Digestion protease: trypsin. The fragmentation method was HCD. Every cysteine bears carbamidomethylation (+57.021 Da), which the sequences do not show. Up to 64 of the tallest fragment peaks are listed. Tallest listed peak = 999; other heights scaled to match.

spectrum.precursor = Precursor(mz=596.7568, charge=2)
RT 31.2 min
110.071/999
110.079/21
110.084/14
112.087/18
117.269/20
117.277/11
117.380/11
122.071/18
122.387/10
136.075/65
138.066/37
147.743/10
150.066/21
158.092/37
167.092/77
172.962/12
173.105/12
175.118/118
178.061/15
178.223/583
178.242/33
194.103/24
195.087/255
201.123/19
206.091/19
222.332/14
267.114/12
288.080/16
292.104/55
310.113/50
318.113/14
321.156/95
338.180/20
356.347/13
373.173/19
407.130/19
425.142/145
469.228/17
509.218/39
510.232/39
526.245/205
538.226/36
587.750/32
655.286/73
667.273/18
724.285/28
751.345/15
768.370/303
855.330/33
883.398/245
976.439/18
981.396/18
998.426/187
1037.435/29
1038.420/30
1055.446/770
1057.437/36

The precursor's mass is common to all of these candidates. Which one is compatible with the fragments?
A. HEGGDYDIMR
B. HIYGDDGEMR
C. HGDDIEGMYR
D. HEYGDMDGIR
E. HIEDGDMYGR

C

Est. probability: 0.99
Fragment assignments: 175.118 = y1; 338.180 = y2; 526.245 = y4; 655.286 = y5; 768.370 = y6; 883.398 = y7; 998.426 = y8; 1055.446 = y9; 195.087 = b2; 310.113 = b3; 425.142 = b4; 538.226 = b5; 667.273 = b6; 724.285 = b7; 855.330 = b8; 158.092 = y1-NH3; 321.156 = y2-NH3; 509.218 = y4-NH3; 751.345 = y6-NH3; 981.396 = y8-NH3; 1037.435 = y9-H2O; 1038.420 = y9-NH3; 292.104 = b3-H2O; 407.130 = b4-H2O; 167.092 = a2; 510.232 = a5; 587.750 = precursor-H2O^2; 288.080 = GDD internal; 318.113 = EGM internal; 110.071 = imm. H; 112.087 = imm. R-NH3; 136.075 = imm. Y